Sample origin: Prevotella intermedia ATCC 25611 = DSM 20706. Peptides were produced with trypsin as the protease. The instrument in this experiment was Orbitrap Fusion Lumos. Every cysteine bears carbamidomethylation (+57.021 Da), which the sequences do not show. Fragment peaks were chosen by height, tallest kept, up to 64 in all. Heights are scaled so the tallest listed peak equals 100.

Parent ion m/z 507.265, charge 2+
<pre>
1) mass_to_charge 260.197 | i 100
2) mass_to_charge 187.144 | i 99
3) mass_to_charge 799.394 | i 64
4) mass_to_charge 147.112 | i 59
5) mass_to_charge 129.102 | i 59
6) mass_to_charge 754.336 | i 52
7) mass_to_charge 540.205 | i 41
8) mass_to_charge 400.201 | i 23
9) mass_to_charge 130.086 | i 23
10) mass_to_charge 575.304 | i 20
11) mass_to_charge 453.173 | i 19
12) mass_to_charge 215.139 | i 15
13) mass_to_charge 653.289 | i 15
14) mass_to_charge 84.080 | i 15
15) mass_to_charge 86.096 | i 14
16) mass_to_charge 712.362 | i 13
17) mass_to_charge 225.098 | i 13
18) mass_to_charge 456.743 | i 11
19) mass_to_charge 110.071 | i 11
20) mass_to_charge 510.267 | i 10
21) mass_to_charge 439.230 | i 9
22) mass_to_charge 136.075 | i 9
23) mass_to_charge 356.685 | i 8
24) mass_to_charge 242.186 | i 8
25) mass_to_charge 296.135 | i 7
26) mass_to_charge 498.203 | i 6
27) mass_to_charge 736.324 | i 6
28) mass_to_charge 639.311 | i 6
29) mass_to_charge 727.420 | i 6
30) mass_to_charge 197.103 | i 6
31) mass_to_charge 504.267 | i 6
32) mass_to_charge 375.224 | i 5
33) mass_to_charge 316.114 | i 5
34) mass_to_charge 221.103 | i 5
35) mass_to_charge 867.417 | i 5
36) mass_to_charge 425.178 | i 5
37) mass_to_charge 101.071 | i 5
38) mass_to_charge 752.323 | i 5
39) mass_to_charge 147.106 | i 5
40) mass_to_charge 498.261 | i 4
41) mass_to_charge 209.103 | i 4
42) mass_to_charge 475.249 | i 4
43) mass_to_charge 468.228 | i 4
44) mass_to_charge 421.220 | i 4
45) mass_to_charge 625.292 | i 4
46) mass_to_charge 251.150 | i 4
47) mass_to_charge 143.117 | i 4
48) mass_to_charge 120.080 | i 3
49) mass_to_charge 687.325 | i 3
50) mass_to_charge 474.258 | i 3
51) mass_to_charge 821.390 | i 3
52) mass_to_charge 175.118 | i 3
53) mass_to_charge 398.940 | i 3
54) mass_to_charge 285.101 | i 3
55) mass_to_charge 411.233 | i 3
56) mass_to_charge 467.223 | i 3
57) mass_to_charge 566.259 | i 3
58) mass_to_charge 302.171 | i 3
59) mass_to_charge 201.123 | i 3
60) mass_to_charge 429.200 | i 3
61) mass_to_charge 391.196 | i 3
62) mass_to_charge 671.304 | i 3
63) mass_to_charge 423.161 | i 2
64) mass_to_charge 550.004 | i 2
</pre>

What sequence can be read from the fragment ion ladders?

The precursor at m/z 507.265, charge 2+, has a neutral mass of 1012.515 Da.

y series, C-terminal end first, starting from the mass of water plus a proton (19.018):
y1 147.112: +128.094 = K
y2 260.197: +113.085 = L/I
y3 375.224: +115.027 = D
y4 504.267: +129.043 = E
y5 575.304: +71.037 = A
y6 712.362: +137.058 = H
y7 799.394: +87.032 = S
Interval from the last y ion to the full peptide (MH+): 214.13 = a mass that would fit L/I + T

b ions, from the N-terminus, starting at a proton (1.007):
b2 215.139: +214.132 = a mass that would fit L/I + T
b3 302.171: +87.032 = S
b4 439.230: +137.059 = H
b5 510.267: +71.037 = A
b6 639.311: +129.044 = E
b7 754.336: +115.025 = D
b8 867.417: +113.081 = L/I
Between the last b ion and the whole peptide (MH+ - H2O): 128.10 = K

What the steps support is <214.132>SHAEDLK; they leave the rest open. Read L as L or I.

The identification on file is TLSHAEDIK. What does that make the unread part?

TL accounts for the 214.132 gap (calc. 214.132).
The whole peptide comes to 1012.519 Da, against 1012.515 measured.

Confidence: 99%
Labelled peaks:
84.080: imm. K-NH3
86.096: imm. L/I
110.071: imm. H
129.102: y1-H2O
130.086: y1-NH3
147.112: y1
187.144: a2
197.103: int SH-CO
201.123: int LS
209.103: int HA
215.139: b2
225.098: int SH
242.186: y2-H2O
260.197: y2
296.135: int SHA
302.171: b3
316.114: int AED
356.685: y6²⁺
375.224: y3
391.196: y7-H2O²⁺
400.201: y7²⁺
411.233: a4
421.220: b4-H2O
425.178: int SHAE
429.200: int AEDI
439.230: b4
453.173: int HAED
456.743: y8²⁺
498.261: precursor-H2O²⁺
504.267: y4
510.267: b5
575.304: y5
639.311: b6
712.362: y6
736.324: b7-H2O
754.336: b7
799.394: y7
867.417: b8